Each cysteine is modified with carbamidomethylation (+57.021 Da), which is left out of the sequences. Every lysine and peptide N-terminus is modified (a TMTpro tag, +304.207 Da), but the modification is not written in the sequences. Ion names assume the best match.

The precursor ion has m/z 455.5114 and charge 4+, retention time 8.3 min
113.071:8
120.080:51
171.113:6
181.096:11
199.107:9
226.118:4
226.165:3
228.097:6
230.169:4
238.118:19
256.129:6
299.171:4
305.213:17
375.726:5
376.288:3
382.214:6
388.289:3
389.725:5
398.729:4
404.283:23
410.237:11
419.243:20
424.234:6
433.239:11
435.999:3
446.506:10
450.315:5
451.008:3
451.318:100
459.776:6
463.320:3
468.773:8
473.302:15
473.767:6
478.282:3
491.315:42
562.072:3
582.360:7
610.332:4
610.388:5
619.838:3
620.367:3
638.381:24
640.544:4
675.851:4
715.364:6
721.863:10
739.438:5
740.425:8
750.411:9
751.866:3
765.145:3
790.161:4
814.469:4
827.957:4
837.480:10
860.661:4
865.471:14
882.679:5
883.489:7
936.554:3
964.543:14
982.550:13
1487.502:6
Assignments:
- Imm-F, 120.080
- int PT-CO, 171.113
- int PT-H2O, 181.096
- int PT, 199.107
- y1^2, 226.165
- int PTG-H2O, 238.118
- int PTG, 256.129
- cleaved tag, 305.213
- a1, 376.288
- b1, 404.283
- y5-H2O^2, 410.237
- y5^2, 419.243
- p-H2O^4, 451.008
- y1, 451.318
- y6-H2O^2, 459.776
- a2, 463.320
- y6^2, 468.773
- b2-H2O, 473.302
- b2, 491.315
- y2, 582.360
- a3, 610.388
- b3-H2O, 620.367
- b3, 638.381
- b4, 739.438
- y4, 740.425
- y5, 837.480
- b6-H2O, 865.471
- b6, 883.489
- y6, 936.554
- b7-H2O, 964.543
- b7, 982.550
Best candidate: VSFTGSVPTGMK
Estimated probability: 99%
Elemental formula: C69[13C]14H137N15[15N]4O23S; Theoretical neutral mass: 1818.0207 Da; Protein: 4-trimethylaminobutyraldehyde dehydrogenase (ALDH9A1, P49189); Location: 228-239; Species: Homo sapiens; Stretches of unproven order: G5-S6, T9-G10

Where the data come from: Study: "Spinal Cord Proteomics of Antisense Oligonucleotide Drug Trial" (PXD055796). The origin of the sample is Homo sapiens. The sample: run type: fraction series; material: spinal cord tissue; extract: high-pH reversed-phase peptide fraction; fraction: 25. Digestion of the proteins employed trypsin. The peptide ions were fragmented by HCD; the mass spectrometer was Orbitrap Astral.